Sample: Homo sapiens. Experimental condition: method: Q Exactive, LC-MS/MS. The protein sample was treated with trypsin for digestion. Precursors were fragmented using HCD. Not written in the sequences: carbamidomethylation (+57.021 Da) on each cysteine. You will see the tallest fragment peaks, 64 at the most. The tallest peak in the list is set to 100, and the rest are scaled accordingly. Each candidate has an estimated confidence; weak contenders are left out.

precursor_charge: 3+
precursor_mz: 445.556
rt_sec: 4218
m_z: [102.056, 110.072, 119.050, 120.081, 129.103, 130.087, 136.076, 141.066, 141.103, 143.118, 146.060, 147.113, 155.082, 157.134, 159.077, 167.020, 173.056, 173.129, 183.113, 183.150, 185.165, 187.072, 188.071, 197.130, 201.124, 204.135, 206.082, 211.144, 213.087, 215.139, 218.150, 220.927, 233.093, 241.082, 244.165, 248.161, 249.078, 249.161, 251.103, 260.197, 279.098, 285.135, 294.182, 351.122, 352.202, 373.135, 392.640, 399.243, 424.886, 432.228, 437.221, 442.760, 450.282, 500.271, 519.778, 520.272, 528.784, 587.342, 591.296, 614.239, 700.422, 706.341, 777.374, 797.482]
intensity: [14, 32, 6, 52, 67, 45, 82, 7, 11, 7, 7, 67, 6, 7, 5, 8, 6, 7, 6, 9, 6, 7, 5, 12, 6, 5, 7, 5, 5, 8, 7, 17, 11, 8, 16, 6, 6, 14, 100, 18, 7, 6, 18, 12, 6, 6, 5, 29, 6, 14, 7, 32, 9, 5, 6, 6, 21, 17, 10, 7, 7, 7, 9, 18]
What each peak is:
y(1) +K 147.11
y(2) +F 294.18
y(3) +R 450.28
y(4) +H 587.34
y(5) +L 700.42
y(6) +P 797.48
y(6)^2 399.24
y(7)^2 +S 442.76
y(8)^2 +N[+0.9840] 500.27
y(9)^2 +G 528.78
b(2) +DY 279.10
y(1)-H2O 129.10
y(1)-NH3 130.09
y(9)-H2O^2 519.78
y(9)-NH3^2 520.27
a(2) 251.10
int(GN[+0.9840]) 173.06
int(PL-CO) 183.15
int(PL) 211.14
imm H 110.07
imm F 120.08
imm Y 136.08
Candidates:
#1 DYGN[+0.9840]SPLHRFK (prob. 0.99)
Mods: deamidation on N4; Molecular formula: C60H87N17O18; Theoretical neutral mass: 1333.6415 Da; Backbone bonds with an ion: 9 of 10; Protein: Polypyrimidine tract-binding protein 1 (PTBP1, P26599); Organism: Homo sapiens; Stretches of unproven order: D1-Y2